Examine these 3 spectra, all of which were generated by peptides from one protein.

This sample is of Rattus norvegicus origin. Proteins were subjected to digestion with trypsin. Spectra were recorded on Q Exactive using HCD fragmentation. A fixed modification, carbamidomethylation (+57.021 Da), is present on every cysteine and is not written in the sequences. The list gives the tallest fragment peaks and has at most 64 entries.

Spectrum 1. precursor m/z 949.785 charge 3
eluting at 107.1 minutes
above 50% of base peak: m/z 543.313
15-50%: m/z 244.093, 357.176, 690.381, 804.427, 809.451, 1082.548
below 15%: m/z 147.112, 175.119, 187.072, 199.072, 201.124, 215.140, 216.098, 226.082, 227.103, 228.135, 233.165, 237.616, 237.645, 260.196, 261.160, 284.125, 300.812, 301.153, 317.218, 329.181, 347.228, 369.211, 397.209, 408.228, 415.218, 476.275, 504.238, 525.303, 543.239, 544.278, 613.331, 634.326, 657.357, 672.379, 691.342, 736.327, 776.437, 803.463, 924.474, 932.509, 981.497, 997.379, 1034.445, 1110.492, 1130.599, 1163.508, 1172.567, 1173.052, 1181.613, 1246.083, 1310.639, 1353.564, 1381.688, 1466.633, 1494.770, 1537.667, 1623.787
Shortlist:
  NELFTDSECKEIAEVTGDPVHESLK - secure
Assigned peaks: 147.112 (y1) | 260.196 (y2) | 347.228 (y3) | 476.275 (y4) | 613.331 (y5) | 809.451 (y7) | 924.474 (y8) | 981.497 (y9) | 1082.548 (y10) | 1181.613 (y11) | 1310.639 (y12) | 1381.688 (y13) | 691.342 (y13(2+)) | 1494.770 (y14) | 1172.567 (y21(2+)) | 1246.083 (y22(2+)) | 244.093 (b2) | 357.176 (b3) | 504.238 (b4) | 1353.564 (b11) | 1466.633 (b12) | 1537.667 (b13) | 226.082 (b2-H2O) | 216.098 (a2) | 329.181 (a3)

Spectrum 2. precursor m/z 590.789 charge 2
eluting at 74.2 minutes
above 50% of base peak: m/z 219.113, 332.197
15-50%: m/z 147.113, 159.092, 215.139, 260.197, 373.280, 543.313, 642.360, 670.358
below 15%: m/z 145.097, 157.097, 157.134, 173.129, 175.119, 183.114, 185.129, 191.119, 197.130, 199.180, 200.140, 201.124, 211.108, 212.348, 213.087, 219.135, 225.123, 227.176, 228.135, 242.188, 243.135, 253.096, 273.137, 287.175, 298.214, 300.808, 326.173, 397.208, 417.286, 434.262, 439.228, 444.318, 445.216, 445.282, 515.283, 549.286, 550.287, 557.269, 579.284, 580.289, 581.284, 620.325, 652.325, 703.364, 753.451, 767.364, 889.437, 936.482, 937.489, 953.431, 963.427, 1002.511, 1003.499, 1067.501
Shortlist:
  INWM[Oxidation]ADSSLK - secure
Assigned peaks: 147.113 (y1) | 260.197 (y2) | 434.262 (y4) | 549.286 (y5) | 620.325 (y6) | 767.364 (y7) | 953.431 (y8) | 228.135 (b2) | 242.188 (y2-H2O) | 703.364 (y7-CH4SO) | 889.437 (y8-CH4SO) | 211.108 (b2-NH3) | 200.140 (a2) | 159.092 (W immonium)

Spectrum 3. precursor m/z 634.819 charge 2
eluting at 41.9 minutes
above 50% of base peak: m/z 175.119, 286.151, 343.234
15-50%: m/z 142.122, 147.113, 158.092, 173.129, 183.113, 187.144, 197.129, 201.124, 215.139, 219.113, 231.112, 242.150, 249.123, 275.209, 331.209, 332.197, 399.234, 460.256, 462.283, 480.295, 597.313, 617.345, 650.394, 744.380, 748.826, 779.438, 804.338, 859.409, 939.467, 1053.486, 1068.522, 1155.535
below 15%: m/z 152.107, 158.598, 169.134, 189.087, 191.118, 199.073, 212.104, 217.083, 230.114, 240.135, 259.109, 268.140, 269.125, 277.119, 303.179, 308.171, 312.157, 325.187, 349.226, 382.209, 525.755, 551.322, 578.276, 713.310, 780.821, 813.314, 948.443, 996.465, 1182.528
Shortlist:
  ISECEAVHPVK - secure
Assigned peaks: 147.113 (y1) | 343.234 (y3) | 480.295 (y4) | 650.394 (y6) | 779.438 (y7) | 939.467 (y8) | 1068.522 (y9) | 1155.535 (y10) | 578.276 (y10(2+)) | 201.124 (b2) | 462.283 (y4-H2O) | 525.755 (y9-H2O(2+)) | 183.113 (b2-H2O) | 312.157 (b3-H2O) | 173.129 (a2) | 308.171 (int(AVH))
Probable co-eluting peptide: LTQACM[Oxidation]EGHDFHEGVR (3+), giving 175.119 (y1) | 215.139 (b2) | 331.209 (y3) | 597.313 (y5) | 744.380 (y6) | 859.409 (y7) | 996.465 (y8) | 1053.486 (y9) | 1182.528 (y10)

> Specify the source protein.
Malonyl-CoA decarboxylase, mitochondrial (Mlycd, Q920F5).

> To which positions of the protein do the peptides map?
ISECEAVHPVK (211-221), NELFTDSECKEIAEVTGDPVHESLK (351-375), INWMADSSLK (432-441).

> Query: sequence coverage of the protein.
Out of 492 residues, 46; that is 9%.